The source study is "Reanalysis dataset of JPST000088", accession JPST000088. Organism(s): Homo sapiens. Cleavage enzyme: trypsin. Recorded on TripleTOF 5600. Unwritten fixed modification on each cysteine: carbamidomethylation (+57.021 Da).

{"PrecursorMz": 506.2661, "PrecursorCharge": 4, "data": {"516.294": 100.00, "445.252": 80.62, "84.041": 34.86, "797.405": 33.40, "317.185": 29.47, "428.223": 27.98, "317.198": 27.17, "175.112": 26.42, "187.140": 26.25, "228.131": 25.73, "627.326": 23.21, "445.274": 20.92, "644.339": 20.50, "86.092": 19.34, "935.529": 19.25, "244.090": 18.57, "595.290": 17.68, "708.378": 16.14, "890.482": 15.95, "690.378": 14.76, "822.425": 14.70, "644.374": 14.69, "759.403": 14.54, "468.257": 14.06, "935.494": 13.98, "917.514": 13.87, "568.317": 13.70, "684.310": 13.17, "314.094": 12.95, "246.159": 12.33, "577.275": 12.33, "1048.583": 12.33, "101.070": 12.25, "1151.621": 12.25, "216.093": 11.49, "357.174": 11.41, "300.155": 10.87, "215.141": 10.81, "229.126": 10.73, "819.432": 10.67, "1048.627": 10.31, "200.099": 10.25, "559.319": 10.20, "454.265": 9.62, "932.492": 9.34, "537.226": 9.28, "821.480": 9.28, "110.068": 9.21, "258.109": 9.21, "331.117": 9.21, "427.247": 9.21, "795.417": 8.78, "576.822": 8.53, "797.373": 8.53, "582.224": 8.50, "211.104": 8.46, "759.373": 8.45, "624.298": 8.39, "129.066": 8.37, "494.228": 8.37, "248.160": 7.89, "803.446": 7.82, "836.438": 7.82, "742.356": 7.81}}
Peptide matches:
  VQEQVHTLLSQDQAQAAR (confidence 99%)
Calculated mass: 2021.0290 Da
Intensity explained: 44%
Backbone bonds with an ion: 12 of 17
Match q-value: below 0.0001
Source protein: Cytoskeleton-associated protein 4 (CKAP4, Q07065)
Protein positions: 506-523
Neutral mass: 2021.035 Da
Stretches of unproven order: V1-Q2, Q4-T7, A17-R18
Peak assignments: 246.159 = y2, 317.198 = y3, 445.252 = y4, 516.294 = y5, 644.339 = y6, 759.373 = y7, 228.131 = b2, 357.174 = b3, 822.425 = b7, 935.494 = b8, 468.257 = b8²⁺, 1048.583 = b9, 568.317 = b10²⁺, 229.126 = y2-NH3, 428.223 = y4-NH3, 627.326 = y6-NH3, 742.356 = y7-NH3, 211.104 = b2-NH3, 215.141 = internal TL, 258.109 = internal QE, 101.070 = Imm-Q